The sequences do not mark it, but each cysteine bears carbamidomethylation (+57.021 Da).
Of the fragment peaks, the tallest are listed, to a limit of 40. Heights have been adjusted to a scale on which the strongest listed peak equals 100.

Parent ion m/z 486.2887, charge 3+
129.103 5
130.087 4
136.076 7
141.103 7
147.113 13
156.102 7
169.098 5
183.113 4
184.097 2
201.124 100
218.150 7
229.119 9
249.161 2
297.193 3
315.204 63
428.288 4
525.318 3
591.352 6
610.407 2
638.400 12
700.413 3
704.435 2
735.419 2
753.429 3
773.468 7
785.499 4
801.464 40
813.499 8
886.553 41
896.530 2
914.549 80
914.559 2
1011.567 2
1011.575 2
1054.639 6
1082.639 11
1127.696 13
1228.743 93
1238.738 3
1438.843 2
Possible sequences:
  DITGRPIIYIPAK, probability 0.99
Modifications: none
Molecular formula: C68H113N17O18
Intensity explained: 59%
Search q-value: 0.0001
Source protein: CRAL-TRIO domain-containing protein C3H8.02 (LOC113508416, A0A7E5X3M3)
Location: 90-102
Residues whose order the peaks leave open: D1-I2, G4-I7
Assigned peaks: 129.103 (y1-H2O), 130.087 (y1-NH3), 136.076 (Imm-Y), 141.103 (internal PA-CO), 147.113 (y1), 169.098 (internal PA), 201.124 (a2), 218.150 (y2), 229.119 (b2), 297.193 (y3-H2O), 315.204 (y3), 428.288 (y4), 591.352 (y5), 704.435 (y6), 735.419 (b7-H2O), 753.429 (b7), 1011.567 (b9-H2O), 1127.696 (y10), 1228.743 (y11)

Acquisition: Organisms in this study: Spodoptera frugiperda and Trichoplusia ni. Sample conditions: strain: High Five; material: cells; extract: tryptic peptides, high pH reversed-phase prefractionated; method: MaxQuant Andromeda peak list, HCD FTMS. Protease used: trypsin. The software merged each recognised isotope cluster into one peak at charge 1.